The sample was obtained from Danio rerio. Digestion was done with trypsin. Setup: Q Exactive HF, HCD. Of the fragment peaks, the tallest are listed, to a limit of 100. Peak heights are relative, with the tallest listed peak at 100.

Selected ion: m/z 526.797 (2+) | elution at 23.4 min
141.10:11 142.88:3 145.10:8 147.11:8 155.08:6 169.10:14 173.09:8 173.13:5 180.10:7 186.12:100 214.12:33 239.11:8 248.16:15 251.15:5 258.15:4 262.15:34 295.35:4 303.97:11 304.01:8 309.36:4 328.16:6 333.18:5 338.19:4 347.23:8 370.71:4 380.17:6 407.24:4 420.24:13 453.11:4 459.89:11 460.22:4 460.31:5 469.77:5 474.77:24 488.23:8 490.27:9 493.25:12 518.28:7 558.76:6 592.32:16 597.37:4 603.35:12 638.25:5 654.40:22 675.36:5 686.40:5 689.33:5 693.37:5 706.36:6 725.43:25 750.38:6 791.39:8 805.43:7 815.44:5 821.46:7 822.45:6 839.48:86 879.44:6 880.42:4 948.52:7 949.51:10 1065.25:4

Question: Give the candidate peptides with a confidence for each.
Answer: NVNAGHLVTK (confidence 0.99)

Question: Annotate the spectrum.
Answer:
147.11 → y(1)
186.12 → a(2)
214.12 → b(2)
248.16 → y(2)
251.15 → internal HL
328.16 → b(3)
347.23 → y(3)
380.17 → internal NAGH
420.24 → y(8) 2+
460.31 → y(4)
469.77 → y(9) 2+
518.28 → precursor-NH3 2+
597.37 → y(5)
654.40 → y(6)
706.36 → b(7)
725.43 → y(7)
805.43 → b(8)
821.46 → y(8)-H2O
822.45 → y(8)-NH3
839.48 → y(8)

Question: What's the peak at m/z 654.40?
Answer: The ion at m/z 654.40 is y(6), corresponding to the last 6 residues (GHLVTK), charge 1+.